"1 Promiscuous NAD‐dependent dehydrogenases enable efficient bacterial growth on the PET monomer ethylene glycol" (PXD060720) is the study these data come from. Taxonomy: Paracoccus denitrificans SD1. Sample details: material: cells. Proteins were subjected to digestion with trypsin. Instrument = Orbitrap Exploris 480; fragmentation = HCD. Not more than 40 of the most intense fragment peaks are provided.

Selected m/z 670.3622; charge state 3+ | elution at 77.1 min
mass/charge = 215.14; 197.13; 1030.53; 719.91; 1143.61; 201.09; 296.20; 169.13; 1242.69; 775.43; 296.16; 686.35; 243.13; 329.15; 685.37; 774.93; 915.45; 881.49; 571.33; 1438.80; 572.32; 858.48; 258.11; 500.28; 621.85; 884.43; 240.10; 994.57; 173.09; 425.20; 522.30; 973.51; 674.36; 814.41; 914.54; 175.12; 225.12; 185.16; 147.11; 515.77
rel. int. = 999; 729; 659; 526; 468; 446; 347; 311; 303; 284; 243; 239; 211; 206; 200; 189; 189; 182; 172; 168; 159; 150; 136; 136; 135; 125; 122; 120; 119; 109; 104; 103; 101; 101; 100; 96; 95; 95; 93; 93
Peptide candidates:
1. EIAEQPVVLGDALNHYIK (prob. 0.99)
Precursor error: +0.9 ppm | Explained intensity: 80% | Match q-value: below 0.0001 | Neutral mass: 2008.065 Da
Matched peaks: 147.11 = y(1) | 674.36 = y(5) | 858.48 = y(7) | 973.51 = y(8) | 1030.53 = y(9) | 515.77 = y(9)²⁺ | 1143.61 = y(10) | 572.32 = y(10)²⁺ | 1242.69 = y(11) | 621.85 = y(11)²⁺ | 1438.80 = y(13) | 719.91 = y(13)²⁺ | 243.13 = b(2) | 774.93 = y(14)-H2O²⁺ | 775.43 = y(14)-NH3²⁺ | 225.12 = b(2)-H2O | 296.16 = b(3)-H2O | 425.20 = b(4)-H2O | 215.14 = a(2) | 169.13 = PV-CO internal | 173.09 = AE-CO internal | 197.13 = PV internal | 201.09 = AE internal | 240.10 = EQ-H2O internal | 258.11 = EQ internal | 296.20 = PVV internal | 329.15 = AEQ internal
Likely interfering peptide: SALHLYPVLVTQDAPLDR/3 at m/z 670.03, with 175.12 = y(1) | 500.28 = y(4) | 522.30 = b(5) | 685.37 = b(6) | 686.35 = y(6) | 814.41 = y(7) | 881.49 = b(8) | 915.45 = y(8) | 994.57 = b(9)